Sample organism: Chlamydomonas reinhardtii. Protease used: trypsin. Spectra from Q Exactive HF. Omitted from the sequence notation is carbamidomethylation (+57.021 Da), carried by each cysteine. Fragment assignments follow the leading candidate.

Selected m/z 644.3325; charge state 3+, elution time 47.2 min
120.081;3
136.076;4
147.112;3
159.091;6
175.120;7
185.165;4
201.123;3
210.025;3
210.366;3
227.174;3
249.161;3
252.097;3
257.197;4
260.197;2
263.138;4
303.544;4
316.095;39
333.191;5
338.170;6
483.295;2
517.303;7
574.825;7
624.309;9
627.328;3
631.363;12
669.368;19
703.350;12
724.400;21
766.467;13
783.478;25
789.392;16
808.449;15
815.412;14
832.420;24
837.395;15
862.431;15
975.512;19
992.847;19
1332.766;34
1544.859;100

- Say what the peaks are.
  y1 +R (175.120), y6 (783.478), y9^2 +EHV (574.825), y10^2 +L (631.363), y11 +A (1332.766), y12^2 +D (724.400), y13 +P (1544.859), y14^2 +A (808.449), b3 +[Gln->pyro-Glu]-QGM[Oxidation] (316.095), y6-NH3 (766.467), b3-CH4SO (252.097)

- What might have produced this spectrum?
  {"[Gln->pyro-Glu]-QGM[Oxidation]APDALEHVPLELRR": "99%"}

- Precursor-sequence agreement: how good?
  Error +1.3 ppm vs. calculated m/z 644.3316.

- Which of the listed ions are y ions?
  y1, y6, y9, y10, y11, y12, y13 and y14.

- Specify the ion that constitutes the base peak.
  You are looking at y13 at m/z 1544.859, which corresponds to the last 13 residues (PDALEHVPLELRR), charge 1+.